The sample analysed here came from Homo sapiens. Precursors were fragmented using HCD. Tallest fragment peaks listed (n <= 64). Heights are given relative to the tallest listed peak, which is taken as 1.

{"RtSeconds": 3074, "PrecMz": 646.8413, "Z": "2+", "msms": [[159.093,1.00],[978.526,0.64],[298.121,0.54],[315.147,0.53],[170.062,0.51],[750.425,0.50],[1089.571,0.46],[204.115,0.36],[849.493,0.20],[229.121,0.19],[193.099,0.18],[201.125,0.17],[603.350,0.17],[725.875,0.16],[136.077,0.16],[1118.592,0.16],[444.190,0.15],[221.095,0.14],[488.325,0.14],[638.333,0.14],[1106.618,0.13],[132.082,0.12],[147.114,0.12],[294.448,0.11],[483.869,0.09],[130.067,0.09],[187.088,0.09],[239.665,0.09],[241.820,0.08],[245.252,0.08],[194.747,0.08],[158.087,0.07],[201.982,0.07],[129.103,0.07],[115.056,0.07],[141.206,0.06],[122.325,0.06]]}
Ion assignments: 129.10 y1-H2O; 147.11 y1; 159.09 imm(W); 201.13 EV-CO internal; 229.12 EV internal; 298.12 b2-NH3; 315.15 b2; 444.19 b3; 488.33 y4; 603.35 y5; 638.33 precursor-NH3^2; 750.43 y6; 849.49 y7; 978.53 y8; 1089.57 y9-NH3
Likeliest peptide: WQEVFDNKVK
Confidence in the match: secure, 99%
Share of listed intensity explained: 63%; Bonds covered: 6 of 9; Organism: Homo sapiens; Neutral mass: 1291.668 Da; Residues whose order the peaks leave open: W1-Q2, N7-V9